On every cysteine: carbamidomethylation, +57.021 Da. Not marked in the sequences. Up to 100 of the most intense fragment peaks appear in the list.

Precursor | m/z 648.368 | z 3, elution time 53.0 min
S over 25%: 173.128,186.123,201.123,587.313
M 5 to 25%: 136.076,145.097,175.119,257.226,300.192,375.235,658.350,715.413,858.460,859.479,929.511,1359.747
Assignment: TVVVGKPAYVASLAPDTVR (secure)
PTMs: none
Elemental formula: C88H147N23O26
Cleavages seen: 8 of 18
Precursor neutral mass: 1942.082 Da
Order not shown by the fragments: T1-V2, V4-V10, S12-L13, P15-D16, T17-V18
Interpreted peaks: 175.119 is y1 +R, 375.235 is y3 +TV, 587.313 is y5 +PD, 658.350 is y6 +A, 858.460 is y8 +SL, 929.511 is y9 +A, 201.123 is b2 +TV, 300.192 is b3 +V, 173.128 is a2, 186.123 is int. GK, 136.076 is Imm-Y

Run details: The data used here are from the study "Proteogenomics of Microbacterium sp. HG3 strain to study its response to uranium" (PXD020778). Species sampled: Microbacterium sp. Conditions of this sample: strain: HG3. The proteins had been digested by trypsin. What were the spectra measured on? Q Exactive HF.